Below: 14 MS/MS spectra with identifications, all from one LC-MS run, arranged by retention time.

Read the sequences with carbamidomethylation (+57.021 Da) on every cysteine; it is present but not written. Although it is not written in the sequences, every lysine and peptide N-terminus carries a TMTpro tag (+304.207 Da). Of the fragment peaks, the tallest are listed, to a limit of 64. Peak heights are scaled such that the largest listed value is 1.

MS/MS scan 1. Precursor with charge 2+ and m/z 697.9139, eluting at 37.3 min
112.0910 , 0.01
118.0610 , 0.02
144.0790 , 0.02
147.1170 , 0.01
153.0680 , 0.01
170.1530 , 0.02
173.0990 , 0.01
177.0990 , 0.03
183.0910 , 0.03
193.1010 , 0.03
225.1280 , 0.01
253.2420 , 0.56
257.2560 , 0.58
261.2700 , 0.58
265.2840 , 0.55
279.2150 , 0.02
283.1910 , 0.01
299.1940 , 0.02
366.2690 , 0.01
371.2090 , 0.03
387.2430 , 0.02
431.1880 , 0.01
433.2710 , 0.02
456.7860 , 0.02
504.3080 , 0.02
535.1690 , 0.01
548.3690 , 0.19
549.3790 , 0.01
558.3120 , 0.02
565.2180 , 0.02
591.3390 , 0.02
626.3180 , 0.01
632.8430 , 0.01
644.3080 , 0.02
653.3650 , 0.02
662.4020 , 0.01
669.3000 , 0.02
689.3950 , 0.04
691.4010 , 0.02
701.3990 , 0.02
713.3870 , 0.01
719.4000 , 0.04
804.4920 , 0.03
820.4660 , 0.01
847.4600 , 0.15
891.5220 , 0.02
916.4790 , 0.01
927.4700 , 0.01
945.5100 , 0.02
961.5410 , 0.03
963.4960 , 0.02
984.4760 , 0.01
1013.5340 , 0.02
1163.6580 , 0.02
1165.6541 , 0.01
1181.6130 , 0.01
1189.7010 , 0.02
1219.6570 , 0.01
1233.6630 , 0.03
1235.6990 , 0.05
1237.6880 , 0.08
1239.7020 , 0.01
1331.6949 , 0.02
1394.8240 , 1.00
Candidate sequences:
1) QASQQPK (90%)
Neutral mass: 1393.813 Da
Assignments:
433.2710,b1
504.3080,b2
548.3690,y2
591.3390,b3
689.3950,prec-NH3^2
691.4010,a4
701.3990,b4-H2O
719.4000,b4
804.4920,y4
847.4600,b5
891.5220,y5
927.4700,b6-NH3
1394.8240,prec

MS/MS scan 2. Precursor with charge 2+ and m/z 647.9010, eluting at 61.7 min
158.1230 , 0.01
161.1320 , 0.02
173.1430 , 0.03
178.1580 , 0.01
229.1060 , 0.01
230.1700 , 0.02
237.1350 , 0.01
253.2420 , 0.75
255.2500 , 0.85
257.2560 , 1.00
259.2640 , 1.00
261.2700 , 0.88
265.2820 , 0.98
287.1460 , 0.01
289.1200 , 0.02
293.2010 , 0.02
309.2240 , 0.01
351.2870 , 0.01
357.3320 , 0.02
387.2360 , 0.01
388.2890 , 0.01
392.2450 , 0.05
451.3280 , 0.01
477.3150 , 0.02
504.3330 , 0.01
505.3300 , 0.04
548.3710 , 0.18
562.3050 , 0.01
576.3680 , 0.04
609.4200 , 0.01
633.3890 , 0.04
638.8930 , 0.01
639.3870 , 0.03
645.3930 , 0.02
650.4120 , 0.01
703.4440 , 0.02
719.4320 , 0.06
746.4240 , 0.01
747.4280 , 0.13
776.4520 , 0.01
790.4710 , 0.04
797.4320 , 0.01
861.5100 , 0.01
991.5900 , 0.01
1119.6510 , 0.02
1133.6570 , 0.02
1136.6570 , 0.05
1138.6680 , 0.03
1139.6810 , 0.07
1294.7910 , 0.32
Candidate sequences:
1) SLAGNPK (90%)
Protein match: SH3 domain-binding glutamic acid-rich-like protein (Sh3bgrl3, G3I3D5) | Neutral mass: 1293.787 Da
Assignments:
392.2450,b1
505.3300,b2
548.3710,y2
576.3680,b3
633.3890,b4
638.8930,prec-H2O^2
639.3870,prec-NH3^2
645.3930,y3-NH3
719.4320,y4
747.4280,b5
790.4710,y5
1294.7910,prec

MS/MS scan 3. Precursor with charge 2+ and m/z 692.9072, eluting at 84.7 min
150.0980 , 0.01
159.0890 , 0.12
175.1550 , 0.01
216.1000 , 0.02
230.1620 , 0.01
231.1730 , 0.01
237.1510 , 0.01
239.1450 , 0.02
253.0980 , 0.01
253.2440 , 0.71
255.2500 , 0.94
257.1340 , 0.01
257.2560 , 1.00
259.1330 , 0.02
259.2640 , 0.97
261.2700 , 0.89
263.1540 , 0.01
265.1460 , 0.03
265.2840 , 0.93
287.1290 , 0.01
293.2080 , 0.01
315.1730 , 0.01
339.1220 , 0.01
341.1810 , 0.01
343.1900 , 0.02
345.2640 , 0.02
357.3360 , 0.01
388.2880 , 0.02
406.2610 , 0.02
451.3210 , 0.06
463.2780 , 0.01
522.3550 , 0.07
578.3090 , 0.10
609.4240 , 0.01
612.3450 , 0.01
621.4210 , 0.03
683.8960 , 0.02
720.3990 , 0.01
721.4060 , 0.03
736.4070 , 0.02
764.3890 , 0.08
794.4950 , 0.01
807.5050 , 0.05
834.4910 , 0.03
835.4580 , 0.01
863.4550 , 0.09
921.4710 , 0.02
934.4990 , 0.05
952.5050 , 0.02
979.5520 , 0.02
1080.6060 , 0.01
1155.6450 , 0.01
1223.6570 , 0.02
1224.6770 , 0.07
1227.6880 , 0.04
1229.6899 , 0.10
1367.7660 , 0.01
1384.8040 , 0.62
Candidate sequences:
1) TGDWVAK (90%)
Neutral mass: 1383.800 Da
Assignments:
159.0890,immonium W
406.2610,b1
451.3210,y1
463.2780,b2
522.3550,y2
578.3090,b3
621.4210,y3
683.8960,prec-H2O^2
764.3890,b4
807.5050,y4
835.4580,a5
863.4550,b5
934.4990,b6
979.5520,y6
1384.8040,prec

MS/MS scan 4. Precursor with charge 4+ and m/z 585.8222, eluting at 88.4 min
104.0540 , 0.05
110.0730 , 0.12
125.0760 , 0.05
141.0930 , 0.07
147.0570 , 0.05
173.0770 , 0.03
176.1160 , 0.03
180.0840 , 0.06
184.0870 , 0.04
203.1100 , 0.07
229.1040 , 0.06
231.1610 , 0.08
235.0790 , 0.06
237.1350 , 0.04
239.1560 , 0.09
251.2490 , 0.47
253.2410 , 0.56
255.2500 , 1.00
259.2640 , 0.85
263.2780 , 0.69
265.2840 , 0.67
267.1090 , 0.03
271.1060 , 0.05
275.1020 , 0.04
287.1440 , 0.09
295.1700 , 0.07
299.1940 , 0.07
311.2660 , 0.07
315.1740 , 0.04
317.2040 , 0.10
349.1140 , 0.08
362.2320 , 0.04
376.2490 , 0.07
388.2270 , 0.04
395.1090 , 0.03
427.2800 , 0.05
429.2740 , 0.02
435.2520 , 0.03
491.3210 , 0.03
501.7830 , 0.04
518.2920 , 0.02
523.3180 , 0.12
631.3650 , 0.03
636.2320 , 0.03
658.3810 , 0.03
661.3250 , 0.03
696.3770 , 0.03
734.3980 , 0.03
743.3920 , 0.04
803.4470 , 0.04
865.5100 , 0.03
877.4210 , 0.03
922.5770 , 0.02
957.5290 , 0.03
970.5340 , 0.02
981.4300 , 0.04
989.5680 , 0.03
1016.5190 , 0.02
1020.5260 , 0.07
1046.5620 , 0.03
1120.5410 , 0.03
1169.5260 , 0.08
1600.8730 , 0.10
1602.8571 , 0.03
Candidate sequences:
1) AFVDSCLQLHEEKR (90%)
Neutral mass: 2339.260 Da
Assignments:
110.0730,immonium H
376.2490,b1
501.7830,y5^2
523.3180,b2
865.5100,y4

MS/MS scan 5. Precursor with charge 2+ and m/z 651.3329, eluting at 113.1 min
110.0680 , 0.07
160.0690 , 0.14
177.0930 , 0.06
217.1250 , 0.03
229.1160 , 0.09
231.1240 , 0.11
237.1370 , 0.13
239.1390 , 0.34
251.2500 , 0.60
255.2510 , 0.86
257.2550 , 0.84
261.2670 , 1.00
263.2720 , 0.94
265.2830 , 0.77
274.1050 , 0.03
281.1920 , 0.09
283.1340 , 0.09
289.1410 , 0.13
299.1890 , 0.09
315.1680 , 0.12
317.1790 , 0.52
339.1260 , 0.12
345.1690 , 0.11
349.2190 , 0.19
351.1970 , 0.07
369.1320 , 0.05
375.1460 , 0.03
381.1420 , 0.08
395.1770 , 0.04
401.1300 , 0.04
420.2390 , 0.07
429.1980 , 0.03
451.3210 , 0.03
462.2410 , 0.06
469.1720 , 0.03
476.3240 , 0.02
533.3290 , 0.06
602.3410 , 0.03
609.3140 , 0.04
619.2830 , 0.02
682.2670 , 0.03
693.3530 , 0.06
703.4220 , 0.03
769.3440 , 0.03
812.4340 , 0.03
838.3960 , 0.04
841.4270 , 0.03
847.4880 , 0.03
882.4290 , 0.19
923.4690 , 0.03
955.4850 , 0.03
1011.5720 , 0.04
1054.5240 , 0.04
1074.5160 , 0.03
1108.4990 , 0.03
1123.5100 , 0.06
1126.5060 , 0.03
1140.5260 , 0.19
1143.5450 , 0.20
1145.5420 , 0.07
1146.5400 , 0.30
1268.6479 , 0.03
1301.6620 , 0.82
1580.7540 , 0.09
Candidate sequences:
1) DLCFTWR (90%)
Neutral mass: 1300.651 Da
Assignments:
420.2390,b1
462.2410,y3
533.3290,b2
609.3140,y4
693.3530,b3
769.3440,y5
882.4290,y6
923.4690,b5-H2O
1301.6620,prec

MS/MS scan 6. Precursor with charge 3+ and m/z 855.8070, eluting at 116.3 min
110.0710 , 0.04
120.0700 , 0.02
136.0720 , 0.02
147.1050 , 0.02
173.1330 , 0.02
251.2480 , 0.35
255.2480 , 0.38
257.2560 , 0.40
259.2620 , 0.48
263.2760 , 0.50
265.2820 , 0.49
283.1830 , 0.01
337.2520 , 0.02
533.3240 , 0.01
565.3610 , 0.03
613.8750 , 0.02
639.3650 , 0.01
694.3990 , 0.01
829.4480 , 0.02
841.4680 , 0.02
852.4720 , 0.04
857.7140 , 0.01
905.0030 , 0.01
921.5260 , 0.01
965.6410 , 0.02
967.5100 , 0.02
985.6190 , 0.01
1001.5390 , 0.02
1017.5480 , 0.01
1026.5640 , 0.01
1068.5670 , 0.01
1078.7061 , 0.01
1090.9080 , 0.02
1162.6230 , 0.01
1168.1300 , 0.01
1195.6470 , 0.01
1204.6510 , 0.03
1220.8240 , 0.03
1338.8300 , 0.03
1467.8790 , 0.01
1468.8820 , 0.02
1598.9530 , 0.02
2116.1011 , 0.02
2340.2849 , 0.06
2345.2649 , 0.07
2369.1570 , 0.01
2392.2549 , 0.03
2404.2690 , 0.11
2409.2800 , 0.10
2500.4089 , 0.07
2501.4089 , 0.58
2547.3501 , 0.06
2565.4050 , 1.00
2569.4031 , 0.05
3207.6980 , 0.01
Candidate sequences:
1) IDKLM[Oxidation]IEMDGTENK (90%)
Neutral mass: 2564.399 Da
Assignments:
283.1830,y2^2
533.3240,b2
565.3610,y2
694.3990,y3
852.4720,y5
965.6410,b3
967.5100,y6
1078.7061,b4
1338.8300,b6
1467.8790,b7
1468.8820,b7 13C
2565.4050,prec

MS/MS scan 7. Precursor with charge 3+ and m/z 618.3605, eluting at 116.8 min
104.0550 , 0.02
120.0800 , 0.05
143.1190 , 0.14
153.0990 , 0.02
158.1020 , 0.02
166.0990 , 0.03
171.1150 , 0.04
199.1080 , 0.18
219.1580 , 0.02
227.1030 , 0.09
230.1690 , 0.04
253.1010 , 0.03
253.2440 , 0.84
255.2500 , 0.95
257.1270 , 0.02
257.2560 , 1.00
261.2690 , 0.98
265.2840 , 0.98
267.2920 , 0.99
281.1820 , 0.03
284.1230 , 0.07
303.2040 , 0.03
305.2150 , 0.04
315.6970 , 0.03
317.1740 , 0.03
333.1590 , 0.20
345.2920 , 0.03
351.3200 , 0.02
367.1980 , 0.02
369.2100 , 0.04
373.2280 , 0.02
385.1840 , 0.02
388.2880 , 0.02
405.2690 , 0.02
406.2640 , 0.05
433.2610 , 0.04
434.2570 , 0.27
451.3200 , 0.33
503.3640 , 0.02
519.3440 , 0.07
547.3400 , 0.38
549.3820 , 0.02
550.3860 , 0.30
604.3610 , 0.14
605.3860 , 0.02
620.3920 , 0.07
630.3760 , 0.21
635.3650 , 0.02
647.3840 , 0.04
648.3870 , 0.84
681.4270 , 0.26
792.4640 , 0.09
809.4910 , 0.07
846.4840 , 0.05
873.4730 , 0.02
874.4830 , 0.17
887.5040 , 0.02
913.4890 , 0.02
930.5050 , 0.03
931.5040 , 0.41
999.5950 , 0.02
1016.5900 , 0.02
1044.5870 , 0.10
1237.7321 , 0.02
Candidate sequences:
1) EITPEGLQMVK (99%)
Neutral mass: 1852.060 Da
Assignments:
284.1230,internal PEG
305.2150,intact tag
406.2640,a1
434.2570,b1
451.3200,y1
519.3440,a2
547.3400,b2
550.3860,y2
620.3920,a3
630.3760,b3-H2O
648.3870,b3
681.4270,y3
792.4640,y4-NH3
809.4910,y4
846.4840,a5
874.4830,b5
913.4890,b6-H2O
931.5040,b6
1016.5900,a7
1044.5870,b7

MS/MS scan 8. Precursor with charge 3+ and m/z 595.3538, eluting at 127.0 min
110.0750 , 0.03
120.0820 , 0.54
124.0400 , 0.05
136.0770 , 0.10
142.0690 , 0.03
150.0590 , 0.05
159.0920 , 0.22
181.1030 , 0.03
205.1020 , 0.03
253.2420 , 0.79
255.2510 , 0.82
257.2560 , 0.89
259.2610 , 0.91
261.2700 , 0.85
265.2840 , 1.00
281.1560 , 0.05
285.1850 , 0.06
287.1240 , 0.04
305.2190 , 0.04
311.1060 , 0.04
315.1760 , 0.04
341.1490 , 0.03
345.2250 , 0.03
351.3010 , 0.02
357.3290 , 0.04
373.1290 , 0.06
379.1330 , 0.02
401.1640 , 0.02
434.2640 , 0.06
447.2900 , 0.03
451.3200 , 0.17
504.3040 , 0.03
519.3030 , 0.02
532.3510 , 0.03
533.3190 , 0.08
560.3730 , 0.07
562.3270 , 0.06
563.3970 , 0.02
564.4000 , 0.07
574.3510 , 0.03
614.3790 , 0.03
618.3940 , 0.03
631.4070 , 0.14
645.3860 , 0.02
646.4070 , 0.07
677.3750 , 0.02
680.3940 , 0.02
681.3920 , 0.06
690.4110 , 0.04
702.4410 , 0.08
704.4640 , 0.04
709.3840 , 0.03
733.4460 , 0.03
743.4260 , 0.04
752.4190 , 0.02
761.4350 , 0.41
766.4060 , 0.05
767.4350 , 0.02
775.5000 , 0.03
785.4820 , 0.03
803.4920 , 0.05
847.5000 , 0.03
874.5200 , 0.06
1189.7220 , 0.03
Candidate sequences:
1) EVLDIAAGM[Oxidation]IK (90%)
Neutral mass: 1783.040 Da
Assignments:
451.3200,y1
533.3190,b2
564.4000,y2
646.4070,b3
704.4640,y4-CH4SO
743.4260,b4-H2O
761.4350,b4
775.5000,y5-CH4SO
874.5200,b5

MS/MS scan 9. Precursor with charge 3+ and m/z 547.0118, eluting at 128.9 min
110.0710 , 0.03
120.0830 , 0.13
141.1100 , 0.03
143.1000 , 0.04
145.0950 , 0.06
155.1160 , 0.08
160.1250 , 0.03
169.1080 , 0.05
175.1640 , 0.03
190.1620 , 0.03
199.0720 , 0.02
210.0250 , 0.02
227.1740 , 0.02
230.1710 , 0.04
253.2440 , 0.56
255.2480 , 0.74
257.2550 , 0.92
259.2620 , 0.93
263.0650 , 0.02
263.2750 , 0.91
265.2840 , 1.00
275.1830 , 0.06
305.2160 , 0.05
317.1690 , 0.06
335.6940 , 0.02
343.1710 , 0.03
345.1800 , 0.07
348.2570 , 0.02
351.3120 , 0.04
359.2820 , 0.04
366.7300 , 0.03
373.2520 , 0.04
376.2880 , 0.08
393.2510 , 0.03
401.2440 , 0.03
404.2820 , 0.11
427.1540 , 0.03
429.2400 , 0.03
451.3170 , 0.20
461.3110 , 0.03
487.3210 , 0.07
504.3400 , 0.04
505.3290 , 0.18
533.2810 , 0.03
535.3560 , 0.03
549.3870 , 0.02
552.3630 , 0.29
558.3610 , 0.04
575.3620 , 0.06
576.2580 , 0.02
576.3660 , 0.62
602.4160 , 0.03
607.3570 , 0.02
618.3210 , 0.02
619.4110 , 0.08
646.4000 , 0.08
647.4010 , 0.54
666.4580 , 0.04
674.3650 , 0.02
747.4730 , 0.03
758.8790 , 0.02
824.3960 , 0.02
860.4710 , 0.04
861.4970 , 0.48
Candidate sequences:
1) VTAAVDLITK (99%)
Neutral mass: 1638.014 Da
Assignments:
305.2160,intact tag
376.2880,a1
404.2820,b1
451.3170,y1
487.3210,b2-H2O
505.3290,b2
552.3630,y2
558.3610,b3-H2O
576.3660,b3
619.4110,a4
647.4010,b4
861.4970,b6

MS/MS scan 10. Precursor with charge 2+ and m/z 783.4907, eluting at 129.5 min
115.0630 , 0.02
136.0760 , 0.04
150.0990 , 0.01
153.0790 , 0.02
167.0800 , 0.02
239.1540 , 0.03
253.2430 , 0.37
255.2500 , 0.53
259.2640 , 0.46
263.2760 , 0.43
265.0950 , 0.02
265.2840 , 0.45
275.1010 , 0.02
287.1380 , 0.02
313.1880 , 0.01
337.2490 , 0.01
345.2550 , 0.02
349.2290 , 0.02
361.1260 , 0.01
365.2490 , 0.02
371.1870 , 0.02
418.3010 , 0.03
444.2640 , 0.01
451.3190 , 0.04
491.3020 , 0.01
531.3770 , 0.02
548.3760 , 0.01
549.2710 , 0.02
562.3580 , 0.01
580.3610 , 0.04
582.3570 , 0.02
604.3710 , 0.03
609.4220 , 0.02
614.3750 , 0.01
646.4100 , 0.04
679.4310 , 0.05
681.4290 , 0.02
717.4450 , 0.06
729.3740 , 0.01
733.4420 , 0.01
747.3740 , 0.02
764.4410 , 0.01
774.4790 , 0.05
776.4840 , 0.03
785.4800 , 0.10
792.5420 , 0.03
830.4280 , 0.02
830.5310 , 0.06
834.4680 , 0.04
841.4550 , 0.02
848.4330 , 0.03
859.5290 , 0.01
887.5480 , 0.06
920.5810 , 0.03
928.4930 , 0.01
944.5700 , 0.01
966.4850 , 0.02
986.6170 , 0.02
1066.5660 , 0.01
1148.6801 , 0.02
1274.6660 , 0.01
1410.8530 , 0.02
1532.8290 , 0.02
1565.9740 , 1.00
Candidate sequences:
1) LLDQIVEK (90%)
Neutral mass: 1564.967 Da
Assignments:
418.3010,b1
451.3190,y1
531.3770,b2
562.3580,y2-H2O
580.3610,y2
646.4100,b3
679.4310,y3
774.4790,b4
887.5480,b5
920.5810,y5
986.6170,b6
1148.6801,y7
1565.9740,prec

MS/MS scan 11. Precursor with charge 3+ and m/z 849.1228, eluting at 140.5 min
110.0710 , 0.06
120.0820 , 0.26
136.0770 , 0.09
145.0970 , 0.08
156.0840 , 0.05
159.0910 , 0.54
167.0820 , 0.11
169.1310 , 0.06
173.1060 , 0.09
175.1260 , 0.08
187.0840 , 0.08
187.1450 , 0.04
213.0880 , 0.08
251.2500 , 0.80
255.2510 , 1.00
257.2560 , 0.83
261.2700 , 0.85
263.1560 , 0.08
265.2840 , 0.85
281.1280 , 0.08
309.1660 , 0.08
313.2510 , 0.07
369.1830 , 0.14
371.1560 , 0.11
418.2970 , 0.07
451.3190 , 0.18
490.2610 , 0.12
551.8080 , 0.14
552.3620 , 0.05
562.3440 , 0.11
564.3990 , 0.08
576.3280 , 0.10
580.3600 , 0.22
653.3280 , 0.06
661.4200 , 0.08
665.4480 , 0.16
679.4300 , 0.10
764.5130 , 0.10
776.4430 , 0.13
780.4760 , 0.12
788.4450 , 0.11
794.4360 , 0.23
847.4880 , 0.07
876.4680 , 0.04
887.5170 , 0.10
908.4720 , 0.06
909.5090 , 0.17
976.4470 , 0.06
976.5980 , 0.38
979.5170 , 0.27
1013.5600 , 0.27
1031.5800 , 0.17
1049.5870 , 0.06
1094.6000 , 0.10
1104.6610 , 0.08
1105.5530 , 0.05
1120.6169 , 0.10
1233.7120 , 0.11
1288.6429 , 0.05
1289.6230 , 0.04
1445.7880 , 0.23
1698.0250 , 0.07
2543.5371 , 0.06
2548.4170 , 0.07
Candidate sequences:
1) LPSDAVLQQVTLSYGGPENPR (90%)
Neutral mass: 2544.347 Da
Assignments:
136.0770,immonium Y
369.1830,y3-NH3
418.2970,b1
788.4450,b5
887.5170,b6
976.4470,y9
Probably co-isolated: AEAFANAWSAMGQETVEK (3+), giving y1 451.3190, b3 576.3280, y2 580.3600, y3 679.4300, y4 780.4760, b5 794.4360, b6 908.4720, b7 979.5170, y7 1094.6000

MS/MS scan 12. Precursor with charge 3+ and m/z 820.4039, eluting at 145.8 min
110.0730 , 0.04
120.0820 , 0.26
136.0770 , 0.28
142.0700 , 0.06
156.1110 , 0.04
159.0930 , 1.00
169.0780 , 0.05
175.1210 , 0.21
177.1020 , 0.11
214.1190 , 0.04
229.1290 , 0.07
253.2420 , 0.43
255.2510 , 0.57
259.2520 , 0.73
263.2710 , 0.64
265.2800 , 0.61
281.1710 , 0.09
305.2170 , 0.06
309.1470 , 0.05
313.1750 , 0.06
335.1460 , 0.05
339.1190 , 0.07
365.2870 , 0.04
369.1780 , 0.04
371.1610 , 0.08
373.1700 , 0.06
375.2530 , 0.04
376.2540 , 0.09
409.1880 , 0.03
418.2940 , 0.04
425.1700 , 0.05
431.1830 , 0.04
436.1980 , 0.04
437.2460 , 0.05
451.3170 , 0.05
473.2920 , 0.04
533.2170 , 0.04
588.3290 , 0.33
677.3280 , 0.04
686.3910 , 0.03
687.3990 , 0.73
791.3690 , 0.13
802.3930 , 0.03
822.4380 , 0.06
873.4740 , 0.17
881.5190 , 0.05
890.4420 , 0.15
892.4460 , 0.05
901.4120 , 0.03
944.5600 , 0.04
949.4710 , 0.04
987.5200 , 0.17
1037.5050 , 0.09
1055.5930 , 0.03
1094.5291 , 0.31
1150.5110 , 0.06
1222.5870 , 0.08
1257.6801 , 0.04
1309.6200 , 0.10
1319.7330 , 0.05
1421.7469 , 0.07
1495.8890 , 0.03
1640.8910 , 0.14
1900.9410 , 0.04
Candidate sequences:
1) APDVWNYSQGFVNEEMIR (99%)
Neutral mass: 2458.190 Da
Assignments:
120.0820,immonium F
136.0770,immonium Y
159.0930,immonium W
175.1210,y1
214.1190,internal VN
376.2540,b1
588.3290,b3
677.3280,y5
687.3990,b4
791.3690,y6
873.4740,b5
890.4420,y7
987.5200,b6
1037.5050,y8
1094.5291,y9
1222.5870,y10
1309.6200,y11

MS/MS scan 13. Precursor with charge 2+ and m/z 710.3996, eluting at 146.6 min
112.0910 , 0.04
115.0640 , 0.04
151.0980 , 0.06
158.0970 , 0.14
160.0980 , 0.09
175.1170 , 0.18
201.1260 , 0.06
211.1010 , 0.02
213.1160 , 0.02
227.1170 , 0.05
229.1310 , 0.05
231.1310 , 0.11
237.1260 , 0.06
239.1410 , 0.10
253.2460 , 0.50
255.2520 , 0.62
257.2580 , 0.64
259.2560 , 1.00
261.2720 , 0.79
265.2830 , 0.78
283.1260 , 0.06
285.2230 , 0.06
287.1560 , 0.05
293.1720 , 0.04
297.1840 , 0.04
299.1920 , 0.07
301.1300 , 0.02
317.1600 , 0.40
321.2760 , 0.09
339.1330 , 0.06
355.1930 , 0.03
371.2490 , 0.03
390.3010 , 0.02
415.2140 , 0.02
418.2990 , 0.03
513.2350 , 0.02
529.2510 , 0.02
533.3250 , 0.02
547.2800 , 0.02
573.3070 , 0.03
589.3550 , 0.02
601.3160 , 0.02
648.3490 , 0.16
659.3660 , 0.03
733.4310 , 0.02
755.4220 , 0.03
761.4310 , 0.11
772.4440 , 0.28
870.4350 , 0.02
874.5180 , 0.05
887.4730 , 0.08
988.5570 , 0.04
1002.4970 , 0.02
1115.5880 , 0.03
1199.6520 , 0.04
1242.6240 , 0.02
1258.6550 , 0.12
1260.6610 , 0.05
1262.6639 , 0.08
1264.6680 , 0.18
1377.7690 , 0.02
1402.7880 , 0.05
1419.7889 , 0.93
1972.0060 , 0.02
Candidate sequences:
1) LDDLINWAR (90%)
Neutral mass: 1418.785 Da
Assignments:
175.1170,y1
229.1310,y2-NH3
390.3010,a1
415.2140,y3-NH3
418.2990,b1
529.2510,y4-NH3
533.3250,b2
648.3490,b3
659.3660,y5
755.4220,y6-NH3
761.4310,b4
772.4440,y6
870.4350,y7-NH3
874.5180,b5
887.4730,y7
988.5570,b6
1002.4970,y8
1419.7889,prec

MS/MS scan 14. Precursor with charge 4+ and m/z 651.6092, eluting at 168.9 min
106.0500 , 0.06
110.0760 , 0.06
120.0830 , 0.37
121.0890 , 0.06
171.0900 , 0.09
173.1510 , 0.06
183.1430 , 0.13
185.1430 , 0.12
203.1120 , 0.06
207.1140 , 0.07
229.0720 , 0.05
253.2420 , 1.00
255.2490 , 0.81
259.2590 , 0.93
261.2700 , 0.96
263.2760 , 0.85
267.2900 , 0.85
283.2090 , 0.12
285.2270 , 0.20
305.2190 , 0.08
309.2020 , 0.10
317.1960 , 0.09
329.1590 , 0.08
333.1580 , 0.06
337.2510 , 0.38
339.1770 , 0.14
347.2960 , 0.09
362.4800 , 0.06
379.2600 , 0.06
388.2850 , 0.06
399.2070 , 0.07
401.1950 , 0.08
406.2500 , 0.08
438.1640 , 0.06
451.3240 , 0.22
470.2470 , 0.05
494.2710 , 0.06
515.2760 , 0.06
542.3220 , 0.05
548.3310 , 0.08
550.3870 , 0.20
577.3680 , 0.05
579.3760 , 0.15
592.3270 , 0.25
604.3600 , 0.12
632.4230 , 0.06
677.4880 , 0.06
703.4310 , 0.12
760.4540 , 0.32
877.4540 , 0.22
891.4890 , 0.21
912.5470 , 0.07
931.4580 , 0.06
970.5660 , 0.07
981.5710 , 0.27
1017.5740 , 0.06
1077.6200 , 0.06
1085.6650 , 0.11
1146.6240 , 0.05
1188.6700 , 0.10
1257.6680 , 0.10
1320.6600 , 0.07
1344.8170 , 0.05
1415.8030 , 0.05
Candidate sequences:
1) EGTIGDMAVLGITESFQVK (90%)
Protein match: T-complex protein 1 subunit beta (Cct2, G3HZ42) | Neutral mass: 2602.408 Da
Assignments:
120.0830,immonium F
451.3240,y1
550.3870,y2
592.3270,b3
877.4540,b6
912.5470,y5

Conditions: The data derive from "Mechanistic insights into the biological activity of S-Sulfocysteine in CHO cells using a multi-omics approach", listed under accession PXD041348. Sample species: Cricetulus griseus. Experimental condition: run type: fraction series; strain: CHO-K1 GS; material: cells; extract: tryptic peptides, high pH reversed-phase fraction; fraction: fraction 3. Proteolysis: trypsin. Run on timsTOF Pro.